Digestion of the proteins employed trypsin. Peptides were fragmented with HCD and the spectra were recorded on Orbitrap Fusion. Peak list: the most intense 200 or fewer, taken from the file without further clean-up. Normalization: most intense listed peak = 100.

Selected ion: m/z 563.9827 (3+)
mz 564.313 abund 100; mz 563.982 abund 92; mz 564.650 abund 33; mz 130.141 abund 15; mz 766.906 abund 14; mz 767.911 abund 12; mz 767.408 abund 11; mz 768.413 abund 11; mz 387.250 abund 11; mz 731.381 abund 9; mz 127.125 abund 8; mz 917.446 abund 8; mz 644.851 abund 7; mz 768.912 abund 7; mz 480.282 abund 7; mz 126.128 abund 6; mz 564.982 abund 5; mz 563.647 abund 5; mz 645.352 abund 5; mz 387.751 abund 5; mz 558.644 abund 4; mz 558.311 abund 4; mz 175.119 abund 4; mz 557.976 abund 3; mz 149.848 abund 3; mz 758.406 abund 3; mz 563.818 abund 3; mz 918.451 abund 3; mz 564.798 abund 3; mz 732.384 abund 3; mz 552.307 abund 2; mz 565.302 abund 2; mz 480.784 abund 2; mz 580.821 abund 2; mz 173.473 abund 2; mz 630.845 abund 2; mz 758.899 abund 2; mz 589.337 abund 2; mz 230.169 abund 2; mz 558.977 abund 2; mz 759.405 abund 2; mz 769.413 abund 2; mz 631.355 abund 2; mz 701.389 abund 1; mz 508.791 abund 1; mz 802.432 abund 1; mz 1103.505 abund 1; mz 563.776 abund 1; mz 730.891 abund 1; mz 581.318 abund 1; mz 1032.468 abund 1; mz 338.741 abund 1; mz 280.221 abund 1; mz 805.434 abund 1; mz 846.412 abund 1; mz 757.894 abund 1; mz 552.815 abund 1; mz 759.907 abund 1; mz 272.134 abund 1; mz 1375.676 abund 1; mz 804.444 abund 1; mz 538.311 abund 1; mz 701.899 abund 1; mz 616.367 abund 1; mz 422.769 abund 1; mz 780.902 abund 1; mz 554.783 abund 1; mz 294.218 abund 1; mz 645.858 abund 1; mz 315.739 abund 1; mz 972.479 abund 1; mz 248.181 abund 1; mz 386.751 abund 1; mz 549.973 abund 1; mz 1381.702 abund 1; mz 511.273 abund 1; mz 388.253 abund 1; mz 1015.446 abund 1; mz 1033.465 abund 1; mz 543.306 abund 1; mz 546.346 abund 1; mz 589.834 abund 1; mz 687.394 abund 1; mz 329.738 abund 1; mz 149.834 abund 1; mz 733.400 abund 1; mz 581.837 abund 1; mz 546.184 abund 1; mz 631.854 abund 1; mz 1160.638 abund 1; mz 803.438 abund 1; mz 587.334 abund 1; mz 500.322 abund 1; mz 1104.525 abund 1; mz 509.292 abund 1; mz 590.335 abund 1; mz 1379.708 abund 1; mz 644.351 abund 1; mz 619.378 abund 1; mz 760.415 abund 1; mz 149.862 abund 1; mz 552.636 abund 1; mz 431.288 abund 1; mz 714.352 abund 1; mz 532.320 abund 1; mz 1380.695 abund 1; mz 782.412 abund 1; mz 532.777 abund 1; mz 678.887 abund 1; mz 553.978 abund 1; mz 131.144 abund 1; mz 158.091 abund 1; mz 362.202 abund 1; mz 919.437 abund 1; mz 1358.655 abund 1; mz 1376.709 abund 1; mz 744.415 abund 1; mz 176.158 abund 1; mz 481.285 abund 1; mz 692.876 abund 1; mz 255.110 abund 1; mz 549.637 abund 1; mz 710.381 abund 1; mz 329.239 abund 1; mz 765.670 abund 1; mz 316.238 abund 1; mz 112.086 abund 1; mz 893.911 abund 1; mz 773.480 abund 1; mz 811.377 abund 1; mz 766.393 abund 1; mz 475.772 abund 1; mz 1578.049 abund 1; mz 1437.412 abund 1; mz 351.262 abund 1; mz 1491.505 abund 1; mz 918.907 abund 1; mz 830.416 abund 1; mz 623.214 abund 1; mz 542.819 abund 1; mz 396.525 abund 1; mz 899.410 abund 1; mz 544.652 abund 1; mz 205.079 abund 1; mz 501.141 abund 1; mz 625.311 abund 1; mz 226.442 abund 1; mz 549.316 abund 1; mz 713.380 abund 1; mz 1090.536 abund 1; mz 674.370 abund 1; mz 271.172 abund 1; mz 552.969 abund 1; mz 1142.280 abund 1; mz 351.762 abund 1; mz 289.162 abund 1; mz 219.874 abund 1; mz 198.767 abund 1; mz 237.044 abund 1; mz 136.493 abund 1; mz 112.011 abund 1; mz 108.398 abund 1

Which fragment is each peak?
112.086 (R-NH3 immonium), 126.128 (reporter), 127.125 (reporter), 130.141 (reporter), 131.144 (reporter), 158.091 (y1-NH3), 175.119 (y1), 230.169 (tag ion), 272.134 (y2-NH3), 289.162 (y2), 294.218 (b1^2), 329.738 (b2^2), 387.250 (b3^2), 387.751 (b3^2 M+1), 388.253 (b3^2 M+2), 422.769 (b4^2), 480.282 (b5^2), 480.784 (b5^2 M+1), 481.285 (b5^2 M+2), 508.791 (b6^2), 509.292 (b6^2 M+1), 543.306 (b7-H2O^2), 552.307 (b7^2), 557.976 (parent-H2O^3), 558.311 (parent-NH3^3), 558.644 (parent-NH3^3 M+1), 558.977 (parent-NH3^3 M+2), 563.982 (parent^3), 564.313 (parent^3 M+1), 564.650 (parent^3 M+2), 564.982 (parent^3 M+3), 580.821 (b8^2), 581.318 (b8^2 M+1), 587.334 (y5), 644.851 (b9^2), 645.352 (b9^2 M+1), 645.858 (b9^2 M+2), 674.370 (y6), 692.876 (b10-NH3^2), 701.389 (b10^2), 713.380 (y7-H2O), 714.352 (y7-NH3), 731.381 (y7), 732.384 (y7 M+1), 758.406 (b11^2), 773.480 (b3), 846.412 (y8), 917.446 (y9), 918.451 (y9 M+1), 1015.446 (y10-NH3), 1032.468 (y10), 1033.465 (y10 M+1), 1103.505 (y11), 1160.638 (b8)

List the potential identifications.
(tmt)-K(tmt)ADADGSGQLNR
Posterior probability: 0.99